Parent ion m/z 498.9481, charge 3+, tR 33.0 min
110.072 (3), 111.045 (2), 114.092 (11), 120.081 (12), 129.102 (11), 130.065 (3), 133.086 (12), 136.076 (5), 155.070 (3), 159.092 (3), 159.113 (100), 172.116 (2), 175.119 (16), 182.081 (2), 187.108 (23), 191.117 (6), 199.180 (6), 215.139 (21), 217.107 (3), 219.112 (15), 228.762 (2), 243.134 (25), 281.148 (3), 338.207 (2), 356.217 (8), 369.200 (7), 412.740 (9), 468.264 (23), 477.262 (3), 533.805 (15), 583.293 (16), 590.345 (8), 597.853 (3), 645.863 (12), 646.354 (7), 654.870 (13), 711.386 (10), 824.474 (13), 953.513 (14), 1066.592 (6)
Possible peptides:
  SVELIELKDVGHR [99%]
Mods: none
Calculated mass: 1493.8202 Da
Precursor error: +1.5 ppm
Intensity explained: 77%
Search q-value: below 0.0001
Protein: Acylamino-acid-releasing enzyme (CCNA_03839, A0A0H3CEH6)
Precursor neutral mass: 1493.822 Da
Order not fixed by the main ion series: S1-V2, G11-H12
Interpreted peaks: 110.072 -> immonium H, 159.113 -> a2, 175.119 -> y1, 187.108 -> b2, 215.139 -> internal EL-CO, 243.134 -> internal EL, 338.207 -> internal ELI-H2O, 356.217 -> internal ELI, 369.200 -> y3, 412.740 -> y7^2+, 468.264 -> y4, 477.262 -> y8^2+, 533.805 -> y9^2+, 583.293 -> y5, 590.345 -> y10^2+, 645.863 -> y11-H2O^2+, 646.354 -> y11-NH3^2+, 654.870 -> y11^2+, 711.386 -> y6, 824.474 -> y7, 953.513 -> y8, 1066.592 -> y9

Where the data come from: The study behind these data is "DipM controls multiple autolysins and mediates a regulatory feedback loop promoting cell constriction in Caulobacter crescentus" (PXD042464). This sample is of Caulobacter vibrioides origin. The protease used was trypsin. The spectra come from Q Exactive Plus, and fragmentation was by HCD.